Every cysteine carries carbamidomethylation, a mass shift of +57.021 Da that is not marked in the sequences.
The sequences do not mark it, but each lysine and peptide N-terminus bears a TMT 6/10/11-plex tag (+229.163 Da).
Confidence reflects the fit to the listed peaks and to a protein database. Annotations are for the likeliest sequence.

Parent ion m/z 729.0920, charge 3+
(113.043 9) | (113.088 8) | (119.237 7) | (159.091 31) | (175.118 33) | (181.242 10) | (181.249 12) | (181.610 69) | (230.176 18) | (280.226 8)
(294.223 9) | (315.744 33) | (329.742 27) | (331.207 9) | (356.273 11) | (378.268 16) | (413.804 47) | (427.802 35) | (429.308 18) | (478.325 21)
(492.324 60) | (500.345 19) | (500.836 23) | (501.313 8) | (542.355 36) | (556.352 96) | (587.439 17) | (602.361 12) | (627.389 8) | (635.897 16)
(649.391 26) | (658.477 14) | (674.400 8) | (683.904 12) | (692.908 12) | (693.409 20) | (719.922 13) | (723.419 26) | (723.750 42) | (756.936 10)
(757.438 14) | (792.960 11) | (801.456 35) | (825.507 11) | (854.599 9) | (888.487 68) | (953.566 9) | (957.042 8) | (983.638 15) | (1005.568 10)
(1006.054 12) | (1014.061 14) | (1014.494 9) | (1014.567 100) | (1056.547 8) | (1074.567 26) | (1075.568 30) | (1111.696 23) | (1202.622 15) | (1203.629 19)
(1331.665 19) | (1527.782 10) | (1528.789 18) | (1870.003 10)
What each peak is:
159.091,immonium W
175.118,y1
294.223,b1(2+)
329.742,b2(2+)
331.207,y3
378.268,b3(2+)
427.802,b4(2+)
492.324,b5(2+)
501.313,y5
556.352,b6(2+)
587.439,b1
602.361,y6
649.391,b7(2+)
658.477,b2
683.904,b8-18(2+)
692.908,b8(2+)
693.409,b8(2+) M+1
719.922,b9-17(2+)
723.419,p-17(3+)
723.750,p-17(3+) M+1
756.936,b10(2+)
757.438,b10(2+) M+1
801.456,y9
854.599,b4
888.487,y10
983.638,b5
1006.054,b16(2+)
1056.547,y11-18
1074.567,y11
1075.568,y11 M+1
1111.696,b6
1202.622,y12
1203.629,y12 M+1
1331.665,y13
1527.782,y15
1528.789,y15 M+1
Best match: KAPVEQWSAGATGLGVR (confidence 99%)
Chemical formula: C92[13C]8H163N25[15N]2O27 | Calculated monoisotopic mass: 2184.2421 Da | Error: +5.5 ppm | Backbone bonds with an ion: 13 of 16 | Protein match: Peptidase B (pepB, P58473) | Residues: 403-419 | Taxon: Escherichia coli | Neutral mass: 2184.254 Da

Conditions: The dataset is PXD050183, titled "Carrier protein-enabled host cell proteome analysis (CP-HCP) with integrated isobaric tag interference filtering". Origin (species): Escherichia coli. Protease used: trypsin. MS2 spectra: HCD, acquired on Orbitrap Fusion.